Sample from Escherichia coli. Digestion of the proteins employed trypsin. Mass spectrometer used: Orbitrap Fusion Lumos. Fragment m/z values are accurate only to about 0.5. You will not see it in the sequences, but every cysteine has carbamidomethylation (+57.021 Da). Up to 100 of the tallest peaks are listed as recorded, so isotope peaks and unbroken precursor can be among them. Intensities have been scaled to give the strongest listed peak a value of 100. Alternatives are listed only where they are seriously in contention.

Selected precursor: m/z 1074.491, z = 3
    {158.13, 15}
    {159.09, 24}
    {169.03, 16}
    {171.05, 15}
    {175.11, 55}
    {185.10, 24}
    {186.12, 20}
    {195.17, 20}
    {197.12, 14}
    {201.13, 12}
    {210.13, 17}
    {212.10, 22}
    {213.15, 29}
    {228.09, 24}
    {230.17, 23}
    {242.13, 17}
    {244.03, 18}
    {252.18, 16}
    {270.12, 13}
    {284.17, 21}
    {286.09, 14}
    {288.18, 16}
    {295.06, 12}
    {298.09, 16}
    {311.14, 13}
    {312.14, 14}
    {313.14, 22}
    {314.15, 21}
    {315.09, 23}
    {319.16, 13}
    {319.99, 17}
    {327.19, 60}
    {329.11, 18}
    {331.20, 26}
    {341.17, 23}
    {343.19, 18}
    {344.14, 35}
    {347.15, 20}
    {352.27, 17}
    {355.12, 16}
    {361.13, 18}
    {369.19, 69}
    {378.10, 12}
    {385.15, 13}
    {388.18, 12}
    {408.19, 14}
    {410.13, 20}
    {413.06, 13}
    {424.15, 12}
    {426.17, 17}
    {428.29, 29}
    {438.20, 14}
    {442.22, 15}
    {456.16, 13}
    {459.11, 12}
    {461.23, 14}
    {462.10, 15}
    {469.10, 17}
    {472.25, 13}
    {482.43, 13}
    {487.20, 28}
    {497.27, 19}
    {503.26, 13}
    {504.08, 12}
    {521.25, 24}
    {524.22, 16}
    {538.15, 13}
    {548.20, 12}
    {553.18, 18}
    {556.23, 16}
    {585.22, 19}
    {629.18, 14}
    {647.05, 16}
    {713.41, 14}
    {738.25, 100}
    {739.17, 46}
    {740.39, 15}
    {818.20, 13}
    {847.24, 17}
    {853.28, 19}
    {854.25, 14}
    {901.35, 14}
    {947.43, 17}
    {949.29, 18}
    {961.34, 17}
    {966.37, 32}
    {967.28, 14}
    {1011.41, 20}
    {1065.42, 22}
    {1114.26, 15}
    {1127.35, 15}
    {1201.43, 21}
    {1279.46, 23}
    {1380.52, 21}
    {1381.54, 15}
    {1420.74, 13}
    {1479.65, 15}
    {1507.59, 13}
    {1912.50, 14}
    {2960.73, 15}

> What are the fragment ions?
y1 +R 175.11 | y2 +W 361.13 | y3 +C 521.25 | y4++ +C 341.17 | y5 +G 738.25 | y6 +D 853.28 | y7 +I 966.37 | y8 +V 1065.42 | y12 1507.59 | b2 +KT 230.17 | b4 +SA 388.18 | b5 +V 487.20 | b5++ 244.03 | b8 +NWC 947.43 | y1-NH3 158.13 | y2-H2O 343.19 | y2-NH3 344.14 | y3-H2O 503.26 | y7-NH3 949.29 | b2-H2O 212.10 | b2-NH3 213.15 | imm. W 159.09 | y5 iso1 739.17 | y7 iso1 967.28

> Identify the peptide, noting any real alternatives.
KTSAVNWCPNDQTVLANEQVIDGCCWR
Match confidence: confident

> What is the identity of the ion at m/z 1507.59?
For m/z 1507.59, the assignment is y12: the last 12 residues (ANEQVIDGCCWR), charge 1+.